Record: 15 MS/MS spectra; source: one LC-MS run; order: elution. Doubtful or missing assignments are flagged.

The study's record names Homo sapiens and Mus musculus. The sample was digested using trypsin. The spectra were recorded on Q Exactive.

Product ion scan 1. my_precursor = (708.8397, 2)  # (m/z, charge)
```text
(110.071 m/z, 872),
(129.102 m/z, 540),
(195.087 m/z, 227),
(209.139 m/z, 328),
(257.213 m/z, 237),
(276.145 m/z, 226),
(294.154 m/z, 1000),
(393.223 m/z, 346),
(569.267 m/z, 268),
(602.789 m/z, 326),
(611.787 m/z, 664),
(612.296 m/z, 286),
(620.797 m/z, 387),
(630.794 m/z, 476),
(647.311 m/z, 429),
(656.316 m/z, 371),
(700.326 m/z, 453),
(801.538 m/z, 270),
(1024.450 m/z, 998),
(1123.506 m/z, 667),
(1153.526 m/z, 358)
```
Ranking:
- VGHVTERTDASSAS: very likely, 90%
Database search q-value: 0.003 | Measured neutral mass: 1415.665 Da
Assigned peaks: 110.071 imm(H); 129.102 a2; 195.087 internal GH; 276.145 b3-H2O; 294.154 b3; 393.223 b4; 611.787 b12-H2O++; 620.797 b12++; 630.794 y12++; 647.311 b13-H2O++; 656.316 b13++; 700.326 prec-NH3++; 1024.450 y10

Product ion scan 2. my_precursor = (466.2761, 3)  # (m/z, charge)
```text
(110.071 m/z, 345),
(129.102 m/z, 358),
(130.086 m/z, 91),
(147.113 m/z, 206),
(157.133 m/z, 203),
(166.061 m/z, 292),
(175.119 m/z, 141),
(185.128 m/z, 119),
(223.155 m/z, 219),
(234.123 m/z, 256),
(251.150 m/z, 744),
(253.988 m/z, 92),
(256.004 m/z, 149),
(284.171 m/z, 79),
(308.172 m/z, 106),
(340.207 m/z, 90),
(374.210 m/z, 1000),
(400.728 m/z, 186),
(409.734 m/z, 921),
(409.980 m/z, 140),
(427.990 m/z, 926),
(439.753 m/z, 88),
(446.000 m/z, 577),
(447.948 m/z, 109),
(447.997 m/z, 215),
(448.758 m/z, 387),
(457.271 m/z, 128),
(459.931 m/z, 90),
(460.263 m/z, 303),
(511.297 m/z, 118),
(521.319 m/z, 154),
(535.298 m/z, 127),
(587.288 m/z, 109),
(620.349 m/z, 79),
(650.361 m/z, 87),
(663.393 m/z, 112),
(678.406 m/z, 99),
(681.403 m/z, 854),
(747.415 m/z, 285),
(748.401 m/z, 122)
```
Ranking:
- RSSQAGIPVRAPR isolated at M+2: toss-up, 50%
- other: toss-up, 50%
Measured neutral mass: 1395.806 Da (M+2 peak)
Assigned peaks: 175.119 y1; 439.753 b9-H2O++; 448.758 b9++; 459.931 prec-NH3+++; 460.263 prec-NH3+++ 13C; 587.288 b6; 678.406 y6-NH3

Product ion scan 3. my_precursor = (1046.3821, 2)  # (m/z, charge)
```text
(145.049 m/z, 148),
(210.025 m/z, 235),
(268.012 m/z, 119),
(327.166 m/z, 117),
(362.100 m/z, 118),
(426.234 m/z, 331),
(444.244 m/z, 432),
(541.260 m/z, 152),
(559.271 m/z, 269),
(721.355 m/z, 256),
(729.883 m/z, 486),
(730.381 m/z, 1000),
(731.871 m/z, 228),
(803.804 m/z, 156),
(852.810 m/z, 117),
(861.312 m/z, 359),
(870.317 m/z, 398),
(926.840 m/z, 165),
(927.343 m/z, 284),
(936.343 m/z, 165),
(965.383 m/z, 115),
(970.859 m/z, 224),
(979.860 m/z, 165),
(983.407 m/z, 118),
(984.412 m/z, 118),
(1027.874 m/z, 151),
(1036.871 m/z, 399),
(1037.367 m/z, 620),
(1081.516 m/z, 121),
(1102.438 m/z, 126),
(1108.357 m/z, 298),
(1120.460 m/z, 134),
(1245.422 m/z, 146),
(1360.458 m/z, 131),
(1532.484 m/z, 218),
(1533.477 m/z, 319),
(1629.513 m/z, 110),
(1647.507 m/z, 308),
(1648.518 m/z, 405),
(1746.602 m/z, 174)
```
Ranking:
- ESKVN(+0.98)GDDHHEEDMDMSD isolated at M+1: very likely, 85%
- other: long shot, 15%
Measured neutral mass: 2090.750 Da (M+1 peak)
Assigned peaks: 327.166 b3-H2O; 362.100 internal DMD; 426.234 b4-H2O; 444.244 b4; 541.260 b5-H2O; 559.271 b5; 803.804 b14-H2O++; 861.312 b15-H2O++; 870.317 b15++; 926.840 b16-H2O++; 927.343 b16-NH3++; 965.383 b9-H2O; 970.859 b17-NH3++; 983.407 b9; 984.412 b9 13C; 1036.871 prec-H2O++; 1037.367 prec-NH3++; 1102.438 b10-H2O; 1108.357 y9; 1120.460 b10; 1245.422 y10; 1360.458 y11; 1532.484 y13; 1533.477 y13 13C; 1629.513 y14-H2O; 1647.507 y14; 1648.518 y14 13C; 1746.602 y15

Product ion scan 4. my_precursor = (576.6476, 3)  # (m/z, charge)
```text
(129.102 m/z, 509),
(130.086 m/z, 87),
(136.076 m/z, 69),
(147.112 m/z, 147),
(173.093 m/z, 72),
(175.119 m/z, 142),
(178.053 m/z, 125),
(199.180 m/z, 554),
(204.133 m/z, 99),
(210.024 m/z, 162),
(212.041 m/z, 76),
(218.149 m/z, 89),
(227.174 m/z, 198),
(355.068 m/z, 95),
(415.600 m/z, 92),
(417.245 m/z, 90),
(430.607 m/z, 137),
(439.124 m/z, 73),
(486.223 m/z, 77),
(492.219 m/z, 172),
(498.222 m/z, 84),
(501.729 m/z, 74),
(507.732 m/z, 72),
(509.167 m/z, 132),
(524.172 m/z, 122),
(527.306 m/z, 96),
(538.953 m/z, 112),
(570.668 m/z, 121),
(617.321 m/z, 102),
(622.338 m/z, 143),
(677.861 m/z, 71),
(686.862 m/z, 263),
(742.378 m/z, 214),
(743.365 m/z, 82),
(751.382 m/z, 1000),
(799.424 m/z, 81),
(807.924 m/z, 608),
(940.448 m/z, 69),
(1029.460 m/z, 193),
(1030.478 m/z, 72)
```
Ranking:
- ILEENN(+0.98)RKIAEAQAK: likely, 65%
- ILEEN(+0.98)NRKIAEAQAK: long shot, 30%
Positional isomers that this scan does not fully resolve.
Measured neutral mass: 1726.921 Da
Assigned peaks, taking the likeliest candidate: 129.102 y1-H2O; 130.086 y1-NH3; 147.112 y1; 199.180 a2; 218.149 y2; 227.174 b2; 417.245 y4; 538.953 y14+++; 617.321 y6; 622.338 y11++; 677.861 y12-H2O++; 686.862 y12++; 742.378 y13-H2O++; 751.382 y13++; 807.924 y14++

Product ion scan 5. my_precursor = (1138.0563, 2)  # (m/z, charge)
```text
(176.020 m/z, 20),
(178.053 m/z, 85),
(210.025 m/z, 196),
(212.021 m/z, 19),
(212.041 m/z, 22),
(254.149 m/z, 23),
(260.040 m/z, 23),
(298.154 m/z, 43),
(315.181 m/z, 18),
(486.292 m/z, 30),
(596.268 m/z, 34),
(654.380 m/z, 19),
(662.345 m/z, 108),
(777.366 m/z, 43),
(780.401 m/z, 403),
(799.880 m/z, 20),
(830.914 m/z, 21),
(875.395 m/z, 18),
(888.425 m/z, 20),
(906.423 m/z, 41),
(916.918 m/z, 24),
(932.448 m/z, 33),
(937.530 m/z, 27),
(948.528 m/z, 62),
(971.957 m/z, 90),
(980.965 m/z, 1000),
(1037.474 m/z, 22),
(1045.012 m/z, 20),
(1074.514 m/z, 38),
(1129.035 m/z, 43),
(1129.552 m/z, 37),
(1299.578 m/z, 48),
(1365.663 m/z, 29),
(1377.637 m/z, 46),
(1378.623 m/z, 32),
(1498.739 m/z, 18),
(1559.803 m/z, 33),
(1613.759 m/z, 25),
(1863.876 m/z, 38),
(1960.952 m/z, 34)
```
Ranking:
- WKPPQGTDSIKMEN(+0.98)GQSTAAK: very likely, 90%
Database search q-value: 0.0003 | Species: Homo sapiens | Measured neutral mass: 2274.098 Da
Assigned peaks: 298.154 b2-NH3; 315.181 b2; 596.268 internal PPQGTD; 662.345 y7; 777.366 y8; 875.395 y17-NH3++; 906.423 y9; 932.448 y18++; 971.957 y19-H2O++; 980.965 y19++; 1037.474 y10; 1045.012 y20++; 1129.035 prec-H2O++; 1129.552 prec-NH3++; 1365.663 y13; 1498.739 b13; 1613.759 b14; 1863.876 y18; 1960.952 y19

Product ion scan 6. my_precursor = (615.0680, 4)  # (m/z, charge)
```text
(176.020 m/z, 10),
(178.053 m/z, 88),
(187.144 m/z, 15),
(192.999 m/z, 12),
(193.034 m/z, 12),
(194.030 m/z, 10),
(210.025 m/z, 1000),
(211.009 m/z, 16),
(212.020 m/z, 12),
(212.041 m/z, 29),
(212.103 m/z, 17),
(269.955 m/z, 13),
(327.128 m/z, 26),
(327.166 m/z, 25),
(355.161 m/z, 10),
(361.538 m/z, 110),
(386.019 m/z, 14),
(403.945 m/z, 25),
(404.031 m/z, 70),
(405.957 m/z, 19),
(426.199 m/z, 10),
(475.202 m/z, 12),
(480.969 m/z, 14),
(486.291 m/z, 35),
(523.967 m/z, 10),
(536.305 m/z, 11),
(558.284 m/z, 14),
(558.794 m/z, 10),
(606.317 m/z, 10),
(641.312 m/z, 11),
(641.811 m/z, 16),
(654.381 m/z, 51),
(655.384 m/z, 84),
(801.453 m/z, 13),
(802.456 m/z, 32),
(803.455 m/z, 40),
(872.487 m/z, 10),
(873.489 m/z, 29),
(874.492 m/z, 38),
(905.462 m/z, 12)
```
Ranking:
- TDQSGRVWPVNTPGKSLESQGGR isolated at M+1: toss-up, 40%
- other: toss-up, 60%
Measured neutral mass: 2456.243 Da (M+1 peak)
Assigned peaks: 327.128 b3-H2O; 558.284 y11++

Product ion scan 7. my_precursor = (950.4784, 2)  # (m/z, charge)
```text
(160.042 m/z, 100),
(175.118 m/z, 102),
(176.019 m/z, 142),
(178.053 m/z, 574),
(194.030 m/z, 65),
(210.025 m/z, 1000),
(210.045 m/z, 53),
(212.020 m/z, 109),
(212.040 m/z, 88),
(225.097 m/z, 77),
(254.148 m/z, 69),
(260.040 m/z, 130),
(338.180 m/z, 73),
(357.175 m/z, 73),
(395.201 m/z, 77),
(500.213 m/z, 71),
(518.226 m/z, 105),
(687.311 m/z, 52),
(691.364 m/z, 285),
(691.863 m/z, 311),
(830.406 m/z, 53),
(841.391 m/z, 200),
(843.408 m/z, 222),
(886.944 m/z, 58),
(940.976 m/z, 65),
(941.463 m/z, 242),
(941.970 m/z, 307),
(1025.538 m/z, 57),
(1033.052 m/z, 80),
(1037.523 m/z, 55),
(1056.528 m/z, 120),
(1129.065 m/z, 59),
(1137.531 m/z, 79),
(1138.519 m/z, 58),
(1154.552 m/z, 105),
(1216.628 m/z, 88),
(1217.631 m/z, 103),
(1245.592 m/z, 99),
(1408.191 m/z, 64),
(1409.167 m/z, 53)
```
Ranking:
- ATVMDVKPVDYREYGR isolated at M+1: very likely, 90%
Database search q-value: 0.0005 | Species: Homo sapiens | Measured neutral mass: 1898.942 Da (M+1 peak)
Assigned peaks: 175.118 y1; 254.148 b3-H2O; 395.201 y3; 500.213 b5-H2O; 518.226 b5; 691.364 y11++; 691.863 y11++ 13C; 843.408 y6; 941.463 prec-NH3++; 941.970 prec-NH3++ 13C; 1056.528 b10; 1137.531 y9-NH3; 1154.552 y9

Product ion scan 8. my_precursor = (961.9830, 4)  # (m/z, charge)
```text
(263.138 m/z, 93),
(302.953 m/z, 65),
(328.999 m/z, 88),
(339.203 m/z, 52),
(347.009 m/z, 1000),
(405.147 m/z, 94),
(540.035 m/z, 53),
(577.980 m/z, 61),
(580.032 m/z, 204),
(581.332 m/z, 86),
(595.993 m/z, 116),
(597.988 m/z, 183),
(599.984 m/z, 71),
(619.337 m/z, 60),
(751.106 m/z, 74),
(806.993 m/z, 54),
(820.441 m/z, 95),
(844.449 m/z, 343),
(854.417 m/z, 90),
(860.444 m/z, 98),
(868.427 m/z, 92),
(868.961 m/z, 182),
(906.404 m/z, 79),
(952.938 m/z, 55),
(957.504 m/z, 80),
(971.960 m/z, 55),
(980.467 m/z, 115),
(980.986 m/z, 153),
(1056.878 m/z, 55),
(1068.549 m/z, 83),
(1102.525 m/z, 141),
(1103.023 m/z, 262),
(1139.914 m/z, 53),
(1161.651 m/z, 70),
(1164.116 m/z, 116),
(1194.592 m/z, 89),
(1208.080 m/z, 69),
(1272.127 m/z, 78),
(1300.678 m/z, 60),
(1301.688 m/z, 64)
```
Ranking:
- VYYSYSQISHKHN(+0.98)VPDDGLPLQSQQLPQSGKEAK isolated at M+2: toss-up, 45%
- VYYSYSQ(+0.98)ISHKHNVPDDGLPLQSQQLPQSGKEAK isolated at M+2: long shot, 10%
- other: toss-up, 45%
Measured neutral mass: 3843.903 Da (M+2 peak)
Assigned peaks, taking the likeliest candidate: 263.138 b2; 339.203 internal PLQ; 619.337 y6; 844.449 y8; 854.417 b14++; 1068.549 y20++; 1103.023 b19++; 1139.914 y31+++; 1208.080 b21++; 1272.127 b22++; 1300.678 y12; 1301.688 y12 13C

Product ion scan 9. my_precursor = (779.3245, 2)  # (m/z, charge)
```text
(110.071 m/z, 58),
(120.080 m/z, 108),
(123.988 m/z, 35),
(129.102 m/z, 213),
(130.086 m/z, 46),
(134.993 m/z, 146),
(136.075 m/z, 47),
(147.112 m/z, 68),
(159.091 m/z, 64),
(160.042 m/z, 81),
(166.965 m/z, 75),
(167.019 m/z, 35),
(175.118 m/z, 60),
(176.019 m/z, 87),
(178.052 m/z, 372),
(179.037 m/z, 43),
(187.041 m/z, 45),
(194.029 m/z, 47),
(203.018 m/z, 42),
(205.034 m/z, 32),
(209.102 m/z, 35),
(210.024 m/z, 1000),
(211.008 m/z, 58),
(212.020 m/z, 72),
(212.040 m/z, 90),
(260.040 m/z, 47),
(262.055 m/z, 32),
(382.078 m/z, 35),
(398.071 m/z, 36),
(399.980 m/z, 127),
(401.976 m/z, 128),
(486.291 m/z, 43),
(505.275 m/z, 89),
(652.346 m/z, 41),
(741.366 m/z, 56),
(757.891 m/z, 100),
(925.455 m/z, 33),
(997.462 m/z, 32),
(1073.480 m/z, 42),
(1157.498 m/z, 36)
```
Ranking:
- C(+39.99)EKC(+57.02)DTEFPNFK: toss-up, 40%
- other: toss-up, 60%
Measured neutral mass: 1556.634 Da
Assigned peaks: 120.080 imm(F); 129.102 y1-H2O; 130.086 y1-NH3; 147.112 y1; 505.275 y4; 652.346 y5; 997.462 y8; 1157.498 y9

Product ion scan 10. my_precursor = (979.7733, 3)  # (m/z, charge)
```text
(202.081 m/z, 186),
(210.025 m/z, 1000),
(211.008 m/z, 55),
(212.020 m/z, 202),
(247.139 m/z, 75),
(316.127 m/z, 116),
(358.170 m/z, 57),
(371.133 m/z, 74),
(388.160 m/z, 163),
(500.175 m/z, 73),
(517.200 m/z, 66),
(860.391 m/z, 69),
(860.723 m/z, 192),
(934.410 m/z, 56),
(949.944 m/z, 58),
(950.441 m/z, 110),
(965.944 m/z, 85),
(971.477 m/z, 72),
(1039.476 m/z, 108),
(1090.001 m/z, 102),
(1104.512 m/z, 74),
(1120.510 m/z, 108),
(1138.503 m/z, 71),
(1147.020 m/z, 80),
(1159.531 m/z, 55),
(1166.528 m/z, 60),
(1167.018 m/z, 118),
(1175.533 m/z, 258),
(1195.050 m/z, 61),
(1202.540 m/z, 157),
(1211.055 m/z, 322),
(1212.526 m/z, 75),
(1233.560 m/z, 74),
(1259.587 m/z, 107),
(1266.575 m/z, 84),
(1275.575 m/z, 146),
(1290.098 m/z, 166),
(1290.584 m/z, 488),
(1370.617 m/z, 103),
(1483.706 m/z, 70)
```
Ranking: unidentified
Measured neutral mass: 2936.298 Da

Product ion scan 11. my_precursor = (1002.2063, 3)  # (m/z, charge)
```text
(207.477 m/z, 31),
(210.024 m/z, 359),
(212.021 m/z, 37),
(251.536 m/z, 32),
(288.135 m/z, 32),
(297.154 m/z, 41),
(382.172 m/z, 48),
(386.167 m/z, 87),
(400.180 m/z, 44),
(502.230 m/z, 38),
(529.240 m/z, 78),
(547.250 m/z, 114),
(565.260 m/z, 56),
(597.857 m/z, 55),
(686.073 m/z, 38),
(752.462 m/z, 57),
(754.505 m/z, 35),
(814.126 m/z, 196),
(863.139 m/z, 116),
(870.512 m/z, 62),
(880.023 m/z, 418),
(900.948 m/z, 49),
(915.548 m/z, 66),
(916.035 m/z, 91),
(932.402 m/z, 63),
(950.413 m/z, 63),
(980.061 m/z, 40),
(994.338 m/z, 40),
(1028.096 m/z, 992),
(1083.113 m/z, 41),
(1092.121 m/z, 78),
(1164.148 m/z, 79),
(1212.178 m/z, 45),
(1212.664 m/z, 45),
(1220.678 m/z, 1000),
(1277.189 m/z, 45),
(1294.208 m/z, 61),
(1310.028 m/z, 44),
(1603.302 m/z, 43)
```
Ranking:
- TSAGTFP(+15.99)GSQPQAPASPVLPARPPPPPLPR: toss-up, 40%
- other: toss-up, 60%
Measured neutral mass: 3003.597 Da
Assigned peaks: 297.154 internal PQA; 386.167 internal P(+15.99)GSQ; 400.180 b5-H2O; 547.250 b6-H2O; 565.260 b6; 597.857 y11++; 752.462 y14++; 870.512 y8; 880.023 y17++; 915.548 y18++; 932.402 b10-H2O; 950.413 b10; 1028.096 y20++; 1083.113 y21-H2O++; 1092.121 y21++; 1164.148 y23++; 1220.678 y24++; 1294.208 y25++

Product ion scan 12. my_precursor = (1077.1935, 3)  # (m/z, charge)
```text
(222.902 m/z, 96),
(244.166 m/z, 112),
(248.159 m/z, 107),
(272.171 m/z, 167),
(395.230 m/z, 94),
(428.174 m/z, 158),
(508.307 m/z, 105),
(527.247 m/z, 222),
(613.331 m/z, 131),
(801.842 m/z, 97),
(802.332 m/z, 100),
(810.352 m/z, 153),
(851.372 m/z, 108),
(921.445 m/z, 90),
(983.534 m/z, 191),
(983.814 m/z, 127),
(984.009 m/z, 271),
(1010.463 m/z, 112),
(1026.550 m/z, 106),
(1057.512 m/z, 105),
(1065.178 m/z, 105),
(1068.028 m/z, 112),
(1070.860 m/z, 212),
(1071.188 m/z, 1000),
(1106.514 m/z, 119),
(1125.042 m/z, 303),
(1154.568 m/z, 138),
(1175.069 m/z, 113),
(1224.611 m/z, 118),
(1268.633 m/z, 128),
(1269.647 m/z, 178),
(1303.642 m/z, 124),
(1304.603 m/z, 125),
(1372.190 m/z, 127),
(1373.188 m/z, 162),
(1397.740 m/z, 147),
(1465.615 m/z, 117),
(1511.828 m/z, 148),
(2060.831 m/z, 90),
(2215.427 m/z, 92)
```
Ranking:
- QQTQHAVEGDC(+57.02)DIHVLKQDGQFSVLFTK isolated at M+1: likely, 70%
- other: long shot, 30%
Measured neutral mass: 3228.559 Da (M+1 peak)
Assigned peaks: 248.159 y2; 395.230 y3; 508.307 y4; 801.842 b14-NH3++; 810.352 b14++; 851.372 b15-NH3++; 1026.550 y9; 1070.860 prec-H2O+++; 1071.188 prec-NH3+++; 1269.647 y11; 1303.642 y23++; 1372.190 y24++; 1397.740 y12; 1465.615 b13-NH3

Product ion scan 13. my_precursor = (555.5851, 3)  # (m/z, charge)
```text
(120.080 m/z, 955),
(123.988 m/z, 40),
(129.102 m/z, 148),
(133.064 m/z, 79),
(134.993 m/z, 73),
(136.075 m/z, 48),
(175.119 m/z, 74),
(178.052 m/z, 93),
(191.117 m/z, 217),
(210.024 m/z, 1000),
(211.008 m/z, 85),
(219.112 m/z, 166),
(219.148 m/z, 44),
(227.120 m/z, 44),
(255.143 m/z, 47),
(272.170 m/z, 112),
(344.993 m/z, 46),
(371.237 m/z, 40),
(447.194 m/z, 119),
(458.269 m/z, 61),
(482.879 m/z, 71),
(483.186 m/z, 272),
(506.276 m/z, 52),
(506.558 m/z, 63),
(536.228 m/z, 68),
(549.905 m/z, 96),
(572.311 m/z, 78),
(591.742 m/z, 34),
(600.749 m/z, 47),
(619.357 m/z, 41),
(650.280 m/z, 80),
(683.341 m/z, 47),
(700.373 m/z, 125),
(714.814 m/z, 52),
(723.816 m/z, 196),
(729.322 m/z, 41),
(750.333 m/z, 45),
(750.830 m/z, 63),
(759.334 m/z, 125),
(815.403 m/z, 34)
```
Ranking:
- FAFVEFADQNSVPR + a calcium ion in place of two protons (+37.947 Da) (site open): very likely, 90%
Measured neutral mass: 1663.733 Da
Assigned peaks: 120.080 imm(F); 175.119 y1; 191.117 a2; 219.112 b2; 255.143 y2-NH3; 272.170 y2; 371.237 y3; 458.269 y4; 482.879 y12+++; 506.558 y13+++; 549.905 prec-NH3+++; 572.311 y5; 591.742 y10-H2O++; 600.749 y10++; 650.280 y11++; 683.341 y6-NH3; 700.373 y6; 714.814 y12-H2O++; 723.816 y12++; 750.333 y13-H2O++; 750.830 y13-NH3++; 759.334 y13++; 815.403 y7

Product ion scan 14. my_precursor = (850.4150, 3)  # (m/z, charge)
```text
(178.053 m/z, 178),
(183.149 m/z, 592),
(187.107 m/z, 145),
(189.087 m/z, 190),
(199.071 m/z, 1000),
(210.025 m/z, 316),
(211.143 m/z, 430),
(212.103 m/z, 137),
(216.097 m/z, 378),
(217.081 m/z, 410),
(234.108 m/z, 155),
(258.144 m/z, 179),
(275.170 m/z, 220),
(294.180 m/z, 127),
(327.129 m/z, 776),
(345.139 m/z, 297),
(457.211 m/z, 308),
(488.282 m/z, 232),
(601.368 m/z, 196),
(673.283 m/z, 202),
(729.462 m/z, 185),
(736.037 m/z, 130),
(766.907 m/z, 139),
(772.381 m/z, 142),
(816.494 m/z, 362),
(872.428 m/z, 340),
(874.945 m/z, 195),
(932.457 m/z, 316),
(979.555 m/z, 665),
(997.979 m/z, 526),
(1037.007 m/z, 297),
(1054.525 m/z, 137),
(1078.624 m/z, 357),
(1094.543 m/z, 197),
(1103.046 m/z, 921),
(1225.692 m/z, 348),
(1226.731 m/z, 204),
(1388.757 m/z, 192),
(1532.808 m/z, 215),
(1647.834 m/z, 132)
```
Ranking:
- N(+0.98)TQPIMDTDGSYFVYSKLNVQK: likely, 80%
- NTQ(+0.98)PIMDTDGSYFVYSKLNVQK: long shot, 10%
Positional isomers that this scan does not fully resolve.
Measured neutral mass: 2548.223 Da
Assigned peaks, taking the likeliest candidate: 183.149 internal PI-CO; 189.087 a2; 199.071 b2-H2O; 211.143 internal PI; 217.081 b2; 258.144 y2-NH3; 275.170 y2; 327.129 b3-H2O; 345.139 b3; 457.211 internal PIMD; 488.282 y4; 601.368 y5; 673.283 internal PIMDTD; 729.462 y6; 766.907 y13++; 816.494 y7; 874.945 y15++; 932.457 y16++; 979.555 y8; 997.979 y17++; 1054.525 y18++; 1078.624 y9; 1094.543 y19-NH3++; 1103.046 y19++; 1225.692 y10; 1388.757 y11; 1532.808 y13; 1647.834 y14

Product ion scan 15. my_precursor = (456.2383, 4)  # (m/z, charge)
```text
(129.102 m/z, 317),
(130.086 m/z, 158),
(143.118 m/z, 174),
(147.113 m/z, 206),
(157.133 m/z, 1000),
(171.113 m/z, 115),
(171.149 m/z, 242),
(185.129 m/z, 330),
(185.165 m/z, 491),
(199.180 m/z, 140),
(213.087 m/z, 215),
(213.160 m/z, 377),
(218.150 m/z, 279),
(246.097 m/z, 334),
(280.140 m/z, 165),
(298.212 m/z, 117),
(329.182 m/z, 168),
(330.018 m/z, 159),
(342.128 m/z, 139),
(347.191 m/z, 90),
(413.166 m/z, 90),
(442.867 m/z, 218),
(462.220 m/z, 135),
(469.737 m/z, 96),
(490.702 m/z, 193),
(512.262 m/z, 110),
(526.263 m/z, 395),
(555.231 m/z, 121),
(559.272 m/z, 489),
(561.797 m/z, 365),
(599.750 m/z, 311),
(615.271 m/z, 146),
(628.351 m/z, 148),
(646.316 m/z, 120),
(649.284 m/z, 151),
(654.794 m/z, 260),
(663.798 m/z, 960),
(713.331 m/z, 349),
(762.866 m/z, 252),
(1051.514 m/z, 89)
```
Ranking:
- ALIVVPYAEGVIPDEAK, carrying a calcium ion in place of two protons (+37.947 Da) at an undetermined site: very likely, 90%
Species: Homo sapiens | Measured neutral mass: 1820.924 Da
Assigned peaks: 129.102 y1-H2O; 130.086 y1-NH3; 147.113 y1; 157.133 a2; 185.129 b2; 185.165 internal IV-CO; 213.087 internal PD; 213.160 internal IV; 218.150 y2; 280.140 y5++; 298.212 b3; 329.182 y3-H2O; 342.128 internal PDE; 347.191 y3; 413.166 internal PDEA; 462.220 y4; 559.272 y5; 615.271 y11++; 654.794 y12-H2O++; 663.798 y12++; 713.331 y13++; 762.866 y14++; 1051.514 b10